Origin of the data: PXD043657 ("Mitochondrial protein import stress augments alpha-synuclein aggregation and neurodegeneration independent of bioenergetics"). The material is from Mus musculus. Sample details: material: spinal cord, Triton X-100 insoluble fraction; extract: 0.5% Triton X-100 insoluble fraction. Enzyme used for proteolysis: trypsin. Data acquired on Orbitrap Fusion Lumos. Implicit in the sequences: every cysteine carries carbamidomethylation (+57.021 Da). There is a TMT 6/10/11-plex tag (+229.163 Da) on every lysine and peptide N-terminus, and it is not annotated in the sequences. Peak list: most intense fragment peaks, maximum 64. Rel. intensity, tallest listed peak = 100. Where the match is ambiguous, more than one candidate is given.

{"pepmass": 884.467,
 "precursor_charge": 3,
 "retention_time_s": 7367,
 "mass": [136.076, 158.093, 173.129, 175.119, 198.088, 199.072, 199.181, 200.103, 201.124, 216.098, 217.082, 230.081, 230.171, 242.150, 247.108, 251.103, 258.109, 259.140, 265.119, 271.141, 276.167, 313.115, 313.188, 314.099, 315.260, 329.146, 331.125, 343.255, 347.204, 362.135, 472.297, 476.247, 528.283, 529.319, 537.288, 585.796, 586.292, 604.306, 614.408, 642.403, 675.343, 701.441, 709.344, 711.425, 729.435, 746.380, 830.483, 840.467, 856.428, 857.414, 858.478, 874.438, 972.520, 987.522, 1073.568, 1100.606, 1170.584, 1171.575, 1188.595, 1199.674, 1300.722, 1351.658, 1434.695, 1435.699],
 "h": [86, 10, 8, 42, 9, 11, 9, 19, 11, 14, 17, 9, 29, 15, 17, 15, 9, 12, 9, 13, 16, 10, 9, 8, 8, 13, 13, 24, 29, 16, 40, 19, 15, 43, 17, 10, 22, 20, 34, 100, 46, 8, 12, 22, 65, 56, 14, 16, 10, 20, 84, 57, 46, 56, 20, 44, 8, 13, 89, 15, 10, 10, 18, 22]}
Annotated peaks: 136.076 immonium Y; 158.093 y1-NH3; 173.129 int. LS-CO; 175.119 y1; 198.088 int. NT-H2O; 199.072 int. SE-H2O; 200.103 int. QA; 201.124 int. LS; 216.098 int. NT; 217.082 int. SE; 230.171 cleaved tag; 242.150 int. LQ; 247.108 int. YT-H2O; 258.109 int. QE; 259.140 y2-NH3; 265.119 int. YT; 271.141 int. QAA; 276.167 y2; 313.115 int. SEN-H2O; 313.188 int. LQA; 315.260 a1; 329.146 int. AQE; 331.125 int. SEN; 343.255 b1; 347.204 y3; 472.297 b2; 476.247 y4; 529.319 b3; 586.292 y5-H2O; 604.306 y5; 614.408 a4; 642.403 b4; 675.343 y6; 701.441 a5; 711.425 b5-H2O; 729.435 b5; 746.380 y7; 830.483 a6; 840.467 b6-H2O; 856.428 y8-H2O; 857.414 y8-NH3; 858.478 b6; 874.438 y8; 972.520 b7; 987.522 y9; 1073.568 b8; 1100.606 y10; 1170.584 b9-H2O; 1171.575 b9-NH3; 1188.595 b9; 1199.674 y11; 1300.722 y12; 1351.658 b10; 1434.695 b11-H2O; 1435.699 b11-H2O isotope
Proposed sequence: LEGLSENTDYTVLLQAAQEATR
ID confidence: 99%
Elemental formula: C111[13C]4H188N29[15N]O41
Calculated monoisotopic mass: 2650.3653 Da
Matched intensity: 93%
Source protein: Tenascin-R (Tnr, Q8BYI9)
Species: Mus musculus
Measured neutral mass: 2650.379 Da
Order not shown by the fragments: none